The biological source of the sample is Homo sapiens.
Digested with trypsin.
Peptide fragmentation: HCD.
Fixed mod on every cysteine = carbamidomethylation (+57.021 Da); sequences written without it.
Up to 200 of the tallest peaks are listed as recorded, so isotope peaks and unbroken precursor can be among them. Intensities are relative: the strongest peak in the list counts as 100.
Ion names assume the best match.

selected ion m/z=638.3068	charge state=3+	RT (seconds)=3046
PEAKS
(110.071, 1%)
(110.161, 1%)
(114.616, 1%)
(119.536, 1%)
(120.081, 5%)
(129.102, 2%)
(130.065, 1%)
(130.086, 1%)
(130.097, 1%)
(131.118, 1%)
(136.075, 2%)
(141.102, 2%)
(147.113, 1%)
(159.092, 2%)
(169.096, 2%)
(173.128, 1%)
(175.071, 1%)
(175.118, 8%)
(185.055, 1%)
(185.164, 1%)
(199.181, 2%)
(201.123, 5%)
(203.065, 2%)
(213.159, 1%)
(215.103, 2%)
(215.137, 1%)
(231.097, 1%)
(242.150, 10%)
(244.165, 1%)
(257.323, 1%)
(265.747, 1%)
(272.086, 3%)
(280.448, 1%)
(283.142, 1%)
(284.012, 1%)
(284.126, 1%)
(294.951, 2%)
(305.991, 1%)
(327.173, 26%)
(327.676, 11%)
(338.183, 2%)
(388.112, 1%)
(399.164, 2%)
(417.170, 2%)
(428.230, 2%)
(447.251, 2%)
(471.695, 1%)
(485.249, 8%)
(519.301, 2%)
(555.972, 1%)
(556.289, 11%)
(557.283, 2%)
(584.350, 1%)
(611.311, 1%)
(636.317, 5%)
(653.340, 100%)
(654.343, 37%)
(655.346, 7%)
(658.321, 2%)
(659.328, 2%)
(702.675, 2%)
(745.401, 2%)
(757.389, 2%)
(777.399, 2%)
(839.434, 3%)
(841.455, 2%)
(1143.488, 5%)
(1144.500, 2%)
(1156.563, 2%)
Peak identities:
175.118: y1+ +R
338.183: y2+ +Y
485.249: y3+ +F
556.289: y4+ +A
653.340: y5+ +P
327.173: y5++
839.434: y7+ +SV
242.150: b2+ +LQ
428.230: b3+ +W
658.321: b5+ +TE
757.389: b6+ +V
636.317: y5-NH3+
1143.488: b10-H2O+
141.102: internal PA-CO
169.096: internal PA
175.071: internal DS-CO
185.055: internal DS-H2O
203.065: internal DS
215.103: internal VD
231.097: internal TE
120.081: imm. F
136.075: imm. Y
159.092: imm. W
327.676: y5++ isotope
654.343: y5+ isotope
655.346: y5+ 2nd isotope
659.328: b5+ isotope
1144.500: b10-H2O+ isotope
Candidate peptides:
1) LQWTEVDSDSVPAFYR: confident, 99%
Calculated monoisotopic mass: 1911.9003 Da
Precursor error: -0.9 ppm
Bonds covered: 10 of 15
Source protein: Cyclin-dependent kinase inhibitor 1C (CDKN1C, P49918)
Organism: Homo sapiens
Order not shown by the fragments: L1-Q2, T4-E5, D7-D9, S10-V11